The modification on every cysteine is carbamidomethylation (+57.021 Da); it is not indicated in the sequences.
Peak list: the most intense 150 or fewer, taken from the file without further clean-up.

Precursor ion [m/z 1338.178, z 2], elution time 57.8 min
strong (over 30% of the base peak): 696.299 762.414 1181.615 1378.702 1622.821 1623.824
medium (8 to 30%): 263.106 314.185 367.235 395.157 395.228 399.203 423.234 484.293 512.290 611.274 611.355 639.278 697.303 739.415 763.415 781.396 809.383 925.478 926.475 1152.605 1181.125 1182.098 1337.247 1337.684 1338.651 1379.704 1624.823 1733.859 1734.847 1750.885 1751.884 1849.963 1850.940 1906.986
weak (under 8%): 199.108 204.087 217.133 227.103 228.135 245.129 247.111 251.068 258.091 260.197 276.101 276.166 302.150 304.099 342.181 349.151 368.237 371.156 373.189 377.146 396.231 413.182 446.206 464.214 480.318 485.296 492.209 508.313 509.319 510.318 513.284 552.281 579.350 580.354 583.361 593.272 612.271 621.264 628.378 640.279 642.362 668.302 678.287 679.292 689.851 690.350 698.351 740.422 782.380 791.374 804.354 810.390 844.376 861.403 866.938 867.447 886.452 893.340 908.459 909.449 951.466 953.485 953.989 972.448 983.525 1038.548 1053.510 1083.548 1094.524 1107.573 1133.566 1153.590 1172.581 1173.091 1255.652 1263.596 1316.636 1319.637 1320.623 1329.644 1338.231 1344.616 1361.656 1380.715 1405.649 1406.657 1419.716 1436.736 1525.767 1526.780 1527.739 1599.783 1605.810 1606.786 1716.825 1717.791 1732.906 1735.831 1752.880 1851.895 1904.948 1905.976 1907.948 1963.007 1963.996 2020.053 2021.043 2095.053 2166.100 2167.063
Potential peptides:
1. QGEPPFGIVQPFPENIYPLEFTR (prob. 99%)
Modified residues: none | Elemental formula: C127H183N29O35 | Cleavages seen: 13 of 22 | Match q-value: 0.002 | Specificity: one end was not made by the enzyme
Assignments: 1622.821 -> y13, 1623.824 -> y13 13C, 696.299 -> b7-NH3, 1378.702 -> y11, 762.414 -> y6, 925.478 -> b9, 1181.125 -> y20(2+), 1379.704 -> y11 13C, 809.383 -> b8-NH3, 1733.859 -> b16-NH3, 1849.963 -> y15, 639.278 -> b6-NH3, 1750.885 -> b16, 1734.847 -> b16-NH3 13C, 1624.823 -> y13 13C2, 395.157 -> b4-NH3, 1751.884 -> b16 13C, 611.355 -> int(PPFGIV), 763.415 -> y6 13C, 512.290 -> int(PPFGI), 697.303 -> b7-NH3 13C, 399.203 -> int(PPFG), 423.234 -> y3, 926.475 -> b9 13C, 1152.605 -> y9, 810.390 -> b8-NH3 13C, 908.459 -> b9-NH3, 866.938 -> y14-H2O(2+), 492.209 -> b5-NH3, 2020.053 -> y17, 698.351 -> int(PFPENI), 2021.043 -> y17 13C, 640.279 -> b6-NH3 13C, 1525.767 -> y12, 342.181 -> int(PPF), 1380.715 -> y11 13C2, 867.447 -> y14-H2O(2+) 13C, 552.281 -> y4, 1526.780 -> y12 13C, 1605.810 -> y13-NH3, 1752.880 -> b16 13C2, 227.103 -> int(EP), 276.166 -> y2, 199.108 -> int(EP-CO), 217.133 -> int(PF-CO), 228.135 -> int(VQ), 689.851 -> y11(2+), 690.350 -> y11(2+) 13C, 302.150 -> int(PFG), 373.189 -> int(QPF), 245.129 -> int(PF), 1133.566 -> b11-NH3, 642.362 -> int(PFGIVQ)

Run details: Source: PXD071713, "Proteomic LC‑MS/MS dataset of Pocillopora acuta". organism=Pocillopora acuta. Recorded for this sample: material: whole larvae (pool of 10); time: planula larva. Peptides were generated by digestion with trypsin. Precursors were fragmented using HCD; instrument: Q Exactive HF.